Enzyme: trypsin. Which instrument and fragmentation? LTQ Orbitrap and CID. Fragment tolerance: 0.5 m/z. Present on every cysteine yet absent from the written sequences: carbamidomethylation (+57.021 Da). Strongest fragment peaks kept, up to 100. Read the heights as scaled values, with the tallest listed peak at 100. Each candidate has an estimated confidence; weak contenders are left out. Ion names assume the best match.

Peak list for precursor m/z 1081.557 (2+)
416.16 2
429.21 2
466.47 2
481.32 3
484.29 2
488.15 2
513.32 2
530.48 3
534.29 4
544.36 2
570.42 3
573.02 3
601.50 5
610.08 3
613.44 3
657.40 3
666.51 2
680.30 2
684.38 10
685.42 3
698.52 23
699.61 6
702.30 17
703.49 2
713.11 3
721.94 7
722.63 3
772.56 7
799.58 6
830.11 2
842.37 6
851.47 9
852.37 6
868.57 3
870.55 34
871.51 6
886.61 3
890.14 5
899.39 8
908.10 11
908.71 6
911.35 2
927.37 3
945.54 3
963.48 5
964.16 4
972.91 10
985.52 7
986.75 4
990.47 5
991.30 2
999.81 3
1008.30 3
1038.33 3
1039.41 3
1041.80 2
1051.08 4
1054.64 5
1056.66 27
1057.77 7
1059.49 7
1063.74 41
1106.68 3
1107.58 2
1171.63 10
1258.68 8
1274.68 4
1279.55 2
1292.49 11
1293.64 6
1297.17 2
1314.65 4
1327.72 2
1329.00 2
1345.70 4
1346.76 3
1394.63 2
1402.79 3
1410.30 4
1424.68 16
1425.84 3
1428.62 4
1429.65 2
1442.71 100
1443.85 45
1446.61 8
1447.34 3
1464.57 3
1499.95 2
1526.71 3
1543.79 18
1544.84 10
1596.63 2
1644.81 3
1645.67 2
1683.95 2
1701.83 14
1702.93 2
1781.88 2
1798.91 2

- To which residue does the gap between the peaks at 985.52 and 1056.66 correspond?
  Gap of 71.14 observed, consistent with residue mass 71.04 for alanine (A).

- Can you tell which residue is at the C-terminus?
  The residue is lysine (K).

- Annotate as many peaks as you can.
  m/z 513.32: y_5-NH3
m/z 530.48: y_5
m/z 601.50: y_6
m/z 698.52: y_7
m/z 699.61: y_7 isotope
m/z 702.30: b_7-H2O
m/z 703.49: b_7-H2O isotope
m/z 721.94: y_15(2+)
m/z 799.58: y_8
m/z 851.47: y_18(2+)
m/z 870.55: y_9
m/z 871.51: y_9 isotope
m/z 908.10: y_19(2+)
m/z 963.48: a_10
m/z 972.91: b_20(2+) or y_20(2+)
m/z 985.52: y_10
m/z 1056.66: y_11
m/z 1057.77: y_11 isotope
m/z 1171.63: y_12
m/z 1258.68: y_13
m/z 1292.49: b_13
m/z 1293.64: b_13 isotope
m/z 1327.72: y_14-H2O
m/z 1345.70: y_14
m/z 1346.76: y_14 isotope
m/z 1424.68: y_15-H2O
m/z 1425.84: y_15-H2O isotope
m/z 1442.71: y_15
m/z 1443.85: y_15 isotope
m/z 1446.61: b_15-H2O
m/z 1464.57: b_15
m/z 1543.79: y_16
m/z 1544.84: y_16 isotope
m/z 1644.81: y_17
m/z 1645.67: y_17 isotope
m/z 1701.83: y_18
m/z 1702.93: y_18 isotope
m/z 1798.91: b_19-H2O

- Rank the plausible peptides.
  FAELGTTPSSDADATPAALKAK
How sure: secure
Competing matches: nothing close

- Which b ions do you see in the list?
  b13 and b15.